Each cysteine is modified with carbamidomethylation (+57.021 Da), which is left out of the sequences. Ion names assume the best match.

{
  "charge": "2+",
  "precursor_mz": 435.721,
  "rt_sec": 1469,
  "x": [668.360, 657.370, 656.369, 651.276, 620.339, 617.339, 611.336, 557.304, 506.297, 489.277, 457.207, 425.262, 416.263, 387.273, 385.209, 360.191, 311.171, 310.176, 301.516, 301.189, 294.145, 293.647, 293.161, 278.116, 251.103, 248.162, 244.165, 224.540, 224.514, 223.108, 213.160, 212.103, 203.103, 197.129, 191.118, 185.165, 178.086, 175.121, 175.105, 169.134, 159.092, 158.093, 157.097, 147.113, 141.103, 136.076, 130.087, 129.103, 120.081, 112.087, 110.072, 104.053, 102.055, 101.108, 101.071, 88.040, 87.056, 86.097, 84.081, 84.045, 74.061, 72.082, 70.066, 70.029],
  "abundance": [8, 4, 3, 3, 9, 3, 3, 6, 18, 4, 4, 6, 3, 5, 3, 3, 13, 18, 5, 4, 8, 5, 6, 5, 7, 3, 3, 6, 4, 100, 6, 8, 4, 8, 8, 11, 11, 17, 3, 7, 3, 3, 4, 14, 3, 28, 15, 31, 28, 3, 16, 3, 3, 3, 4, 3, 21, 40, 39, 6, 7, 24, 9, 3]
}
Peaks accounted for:
| m/z | ion |
|---|---|
| 70.066 | P immonium |
| 72.082 | V immonium |
| 84.081 | K-NH3 immonium |
| 87.056 | N immonium |
| 101.108 | K immonium |
| 129.103 | y1-H2O |
| 130.087 | y1-NH3 |
| 136.076 | Y immonium |
| 147.113 | y1 |
| 223.108 | a2 |
| 251.103 | b2 |
| 310.176 | y2 |
| 311.171 | internal-NPV |
| 360.191 | internal-PVY |
| 506.297 | y4 |
| 620.339 | y5 |
Proposed peptides:
#1 SYNPVYK (99%)
PTMs: none
Calculated monoisotopic mass: 869.4283 Da
Bonds covered: 4 of 6
Protein: Dihydroorotase (pyrC, A0ABY6I269)
Location: 268-274
Species: Streptomyces peucetius
Observed mass: 869.427 Da

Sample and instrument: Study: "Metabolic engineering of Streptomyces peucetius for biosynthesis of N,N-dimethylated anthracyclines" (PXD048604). This one is from Streptomyces peucetius subsp. caesius. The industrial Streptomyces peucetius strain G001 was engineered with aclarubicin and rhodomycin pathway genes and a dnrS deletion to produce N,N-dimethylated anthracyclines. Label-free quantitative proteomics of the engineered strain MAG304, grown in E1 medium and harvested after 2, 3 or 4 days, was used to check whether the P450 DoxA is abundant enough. Peptides were generated by digestion with trypsin. Acquisition details: instrument Q Exactive HF, fragmentation HCD.